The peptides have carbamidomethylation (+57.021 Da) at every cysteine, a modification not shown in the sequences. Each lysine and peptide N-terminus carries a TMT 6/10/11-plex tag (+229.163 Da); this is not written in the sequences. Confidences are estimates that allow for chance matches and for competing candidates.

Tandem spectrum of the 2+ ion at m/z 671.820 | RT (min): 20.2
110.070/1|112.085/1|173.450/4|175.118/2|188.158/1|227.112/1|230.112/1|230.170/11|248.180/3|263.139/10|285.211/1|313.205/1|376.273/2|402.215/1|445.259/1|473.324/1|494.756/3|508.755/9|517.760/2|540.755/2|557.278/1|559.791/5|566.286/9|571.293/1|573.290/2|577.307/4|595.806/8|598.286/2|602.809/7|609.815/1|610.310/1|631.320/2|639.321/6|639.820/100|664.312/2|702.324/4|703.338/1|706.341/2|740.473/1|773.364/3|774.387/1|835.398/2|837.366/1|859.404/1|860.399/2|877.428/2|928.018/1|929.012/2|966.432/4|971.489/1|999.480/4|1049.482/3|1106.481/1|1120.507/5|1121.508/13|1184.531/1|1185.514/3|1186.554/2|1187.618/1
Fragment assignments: y2 263.14, y5 577.31, y7 835.40, y8 966.43, b5 837.37, b7^2 540.76, y3-NH3 402.22, b3-CH4SO 573.29, b5-CH4SO 773.36, b6-CH4SO 860.40, prec-CH4SO^2 639.82, immonium R-NH3 112.09, whole tag 230.17
Assignment: M(+15.99)MEEASRPF
Confidence: fairly high, 90%
Molecular formula: C54[13C]4H92N13[15N]O18S2
Monoisotopic mass: 1341.6260 Da
Bonds covered: 5 of 8
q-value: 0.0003
Measured neutral mass: 1341.625 Da
Order taken from the database: S6-R7, P8-F9

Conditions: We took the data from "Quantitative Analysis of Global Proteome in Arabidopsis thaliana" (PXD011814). The analysed material came from Arabidopsis thaliana. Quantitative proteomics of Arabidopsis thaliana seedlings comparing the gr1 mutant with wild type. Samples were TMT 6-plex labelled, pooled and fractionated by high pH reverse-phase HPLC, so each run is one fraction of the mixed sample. The sample: material: seedling. The digesting enzyme was trypsin. For these measurements the instrument was Q Exactive and fragmentation was done by HCD.